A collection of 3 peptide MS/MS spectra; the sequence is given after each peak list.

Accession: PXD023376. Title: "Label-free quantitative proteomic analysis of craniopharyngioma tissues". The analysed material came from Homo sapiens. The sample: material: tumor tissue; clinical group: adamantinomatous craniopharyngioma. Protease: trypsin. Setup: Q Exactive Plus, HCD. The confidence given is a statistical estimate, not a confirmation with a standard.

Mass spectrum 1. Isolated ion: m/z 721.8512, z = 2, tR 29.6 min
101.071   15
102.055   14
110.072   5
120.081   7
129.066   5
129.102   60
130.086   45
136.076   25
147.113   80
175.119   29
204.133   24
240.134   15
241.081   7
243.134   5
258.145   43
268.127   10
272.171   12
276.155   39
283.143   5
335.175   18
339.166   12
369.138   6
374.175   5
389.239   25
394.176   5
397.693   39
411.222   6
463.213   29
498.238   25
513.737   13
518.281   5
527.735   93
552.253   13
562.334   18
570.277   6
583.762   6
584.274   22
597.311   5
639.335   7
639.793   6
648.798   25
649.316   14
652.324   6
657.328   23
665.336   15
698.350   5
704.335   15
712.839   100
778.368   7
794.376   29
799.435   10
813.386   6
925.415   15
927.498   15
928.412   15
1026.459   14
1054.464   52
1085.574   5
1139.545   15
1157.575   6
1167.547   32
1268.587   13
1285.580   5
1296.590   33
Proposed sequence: EREHLEMELEK [0.98]
Precursor mass error: +0.5 ppm | Share of listed intensity explained: 71% | Observed mass: 1441.688 Da | Residues the ladder does not order: R2-H4
Fragment ions:
  102.055 a1
  110.072 immonium H
  129.102 y1-H2O
  130.086 y1-NH3
  147.113 y1
  243.134 internal LE
  258.145 y2-H2O
  276.155 y2
  374.175 internal LEM
  389.239 y3
  397.693 b6(2+)
  463.213 b7(2+)
  518.281 y4
  527.735 b8(2+)
  552.253 b4
  570.277 y9-H2O(2+)
  584.274 b9(2+)
  639.793 b10-H2O(2+)
  648.798 b10(2+)
  649.316 y5
  657.328 y10(2+)
  665.336 b5
  712.839 parent-H2O(2+)
  778.368 y6
  794.376 b6
  925.415 b7
  1054.464 b8
  1139.545 y9-H2O
  1167.547 b9
  1268.587 a10
  1296.590 b10

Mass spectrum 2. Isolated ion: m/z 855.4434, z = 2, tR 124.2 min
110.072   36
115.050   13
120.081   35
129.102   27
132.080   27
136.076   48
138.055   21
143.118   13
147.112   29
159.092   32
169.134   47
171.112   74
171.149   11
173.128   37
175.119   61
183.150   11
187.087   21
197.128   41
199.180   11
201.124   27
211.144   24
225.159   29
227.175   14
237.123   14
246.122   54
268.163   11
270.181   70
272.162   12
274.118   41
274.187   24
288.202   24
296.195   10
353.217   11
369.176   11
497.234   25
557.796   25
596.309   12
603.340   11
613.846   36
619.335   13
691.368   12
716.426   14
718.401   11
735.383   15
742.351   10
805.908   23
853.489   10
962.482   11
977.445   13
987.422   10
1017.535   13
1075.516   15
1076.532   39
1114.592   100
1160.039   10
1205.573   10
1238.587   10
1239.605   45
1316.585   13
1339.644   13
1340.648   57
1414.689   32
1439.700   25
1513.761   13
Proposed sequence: VPVGDQPPDIEFQIR [0.99]
Precursor mass error: -3.6 ppm | Share of listed intensity explained: 34% | Observed mass: 1708.872 Da | Residues the ladder does not order: D5-Q6, P8-Q13
Fragment ions:
  120.081 immonium F
  169.134 a2
  175.119 y1
  197.128 b2
  288.202 y2
  296.195 b3
  353.217 b4
  369.176 internal PVGD
  497.234 internal PVGDQ
  557.796 y9(2+)
  596.309 b6
  805.908 y14(2+)
  1017.535 y8
  1114.592 y9
  1340.648 y11-NH3
  1414.689 y12
  1513.761 y13

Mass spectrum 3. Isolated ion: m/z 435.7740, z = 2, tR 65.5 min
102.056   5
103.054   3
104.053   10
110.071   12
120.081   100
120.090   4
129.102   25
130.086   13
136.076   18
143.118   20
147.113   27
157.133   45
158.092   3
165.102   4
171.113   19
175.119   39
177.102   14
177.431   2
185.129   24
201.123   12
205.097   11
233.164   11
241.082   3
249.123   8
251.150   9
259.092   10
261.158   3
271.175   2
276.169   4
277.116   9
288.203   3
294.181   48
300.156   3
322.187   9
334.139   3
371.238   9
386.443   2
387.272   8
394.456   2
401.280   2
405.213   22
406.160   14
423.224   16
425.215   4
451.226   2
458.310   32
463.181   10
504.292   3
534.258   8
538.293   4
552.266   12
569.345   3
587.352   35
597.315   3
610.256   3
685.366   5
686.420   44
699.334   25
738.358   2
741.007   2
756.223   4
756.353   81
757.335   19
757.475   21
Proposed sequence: LAVEAVLR [0.95]
Precursor mass error: -0.0 ppm | Share of listed intensity explained: 31% | Observed mass: 869.533 Da | Residues the ladder does not order: L1-A2
Fragment ions:
  102.056 immonium E
  157.133 a2
  158.092 y1-NH3
  175.119 y1
  185.129 b2
  271.175 y2-NH3
  288.203 y2
  294.181 y5(2+)
  300.156 internal AVE
  387.272 y3
  458.310 y4
  569.345 y5-H2O
  587.352 y5
  686.420 y6